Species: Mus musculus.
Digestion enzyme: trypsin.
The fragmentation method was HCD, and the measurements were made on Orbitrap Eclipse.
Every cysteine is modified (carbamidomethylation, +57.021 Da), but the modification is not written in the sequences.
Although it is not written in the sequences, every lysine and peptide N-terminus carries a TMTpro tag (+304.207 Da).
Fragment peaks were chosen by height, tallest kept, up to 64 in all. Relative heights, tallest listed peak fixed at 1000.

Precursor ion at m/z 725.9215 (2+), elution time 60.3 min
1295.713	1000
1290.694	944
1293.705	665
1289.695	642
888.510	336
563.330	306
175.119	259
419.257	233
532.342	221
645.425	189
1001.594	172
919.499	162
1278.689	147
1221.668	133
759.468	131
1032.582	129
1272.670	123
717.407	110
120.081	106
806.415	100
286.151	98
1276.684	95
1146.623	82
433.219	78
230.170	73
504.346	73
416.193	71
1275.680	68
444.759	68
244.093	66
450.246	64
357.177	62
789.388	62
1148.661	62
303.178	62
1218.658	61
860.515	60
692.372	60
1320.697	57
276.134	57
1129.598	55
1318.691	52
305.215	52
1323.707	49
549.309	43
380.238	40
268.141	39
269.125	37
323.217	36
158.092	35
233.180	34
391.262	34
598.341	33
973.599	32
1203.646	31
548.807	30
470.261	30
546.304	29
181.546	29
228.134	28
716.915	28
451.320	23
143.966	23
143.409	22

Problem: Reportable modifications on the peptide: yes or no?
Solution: No.

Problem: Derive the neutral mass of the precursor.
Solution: Mass (neutral) 1449.828 Da, computed as (m/z − 1.00728) × 2.

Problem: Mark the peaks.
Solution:
ion	m/z
imm(F)	120.08
y1-NH3+	158.09
y1+	175.12
y2-NH3+	286.15
y2+	303.18
cleaved tag	305.22
LNE internal	357.18
a1+	391.26
b1+	419.26
y3-NH3+	433.22
y3+	450.25
ILNE internal	470.26
a2+	504.35
b2+	532.34
y4-NH3+	546.30
y4+	563.33
b3+	645.43
y5+	692.37
precursor-H2O++	716.92
precursor-NH3++	717.41
b4+	759.47
y6-NH3+	789.39
y6+	806.42
a5+	860.52
b5+	888.51
y7+	919.50
a6+	973.60
b6+	1001.59
y8+	1032.58
b7+	1148.66

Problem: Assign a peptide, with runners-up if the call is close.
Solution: NILNELFQR
Conf.: near certain

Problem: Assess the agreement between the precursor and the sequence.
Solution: Since the calculated m/z is 725.9205, the error works out to +1.4 ppm.